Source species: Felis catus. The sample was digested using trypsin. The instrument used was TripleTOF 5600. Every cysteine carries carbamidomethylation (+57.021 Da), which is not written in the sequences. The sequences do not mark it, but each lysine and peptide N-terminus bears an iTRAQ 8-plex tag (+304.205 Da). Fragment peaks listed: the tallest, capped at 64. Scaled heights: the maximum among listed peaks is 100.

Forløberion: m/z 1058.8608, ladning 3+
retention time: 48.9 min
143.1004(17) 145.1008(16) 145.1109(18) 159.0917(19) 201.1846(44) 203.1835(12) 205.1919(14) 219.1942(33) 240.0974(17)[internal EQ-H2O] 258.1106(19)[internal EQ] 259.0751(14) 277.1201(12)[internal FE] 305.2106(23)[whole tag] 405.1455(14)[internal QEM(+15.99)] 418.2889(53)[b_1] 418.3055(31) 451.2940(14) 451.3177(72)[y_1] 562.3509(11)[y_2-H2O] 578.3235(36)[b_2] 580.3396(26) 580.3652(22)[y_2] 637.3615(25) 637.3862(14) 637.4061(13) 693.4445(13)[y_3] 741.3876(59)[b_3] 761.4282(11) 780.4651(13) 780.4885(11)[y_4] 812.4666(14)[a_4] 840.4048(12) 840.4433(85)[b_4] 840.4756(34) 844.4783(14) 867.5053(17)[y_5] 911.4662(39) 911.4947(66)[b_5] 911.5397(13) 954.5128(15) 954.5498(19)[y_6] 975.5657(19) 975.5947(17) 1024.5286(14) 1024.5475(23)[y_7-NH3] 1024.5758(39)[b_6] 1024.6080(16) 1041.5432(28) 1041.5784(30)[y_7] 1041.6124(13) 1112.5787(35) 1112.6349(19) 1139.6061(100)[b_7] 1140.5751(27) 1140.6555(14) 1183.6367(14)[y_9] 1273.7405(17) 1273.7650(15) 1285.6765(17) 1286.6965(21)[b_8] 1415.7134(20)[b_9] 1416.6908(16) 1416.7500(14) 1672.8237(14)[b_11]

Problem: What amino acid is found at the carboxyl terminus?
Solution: K (lysine).

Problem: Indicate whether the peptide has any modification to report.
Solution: Yes, it bears oxidation on M12.

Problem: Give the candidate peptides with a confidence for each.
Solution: LCYVALDFEQEM(+15.99)ATAASSSSLEK (0.99)

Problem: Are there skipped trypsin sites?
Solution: It has none.

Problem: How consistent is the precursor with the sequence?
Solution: Against the calculated m/z of 1058.8647, the error is -3.7 ppm.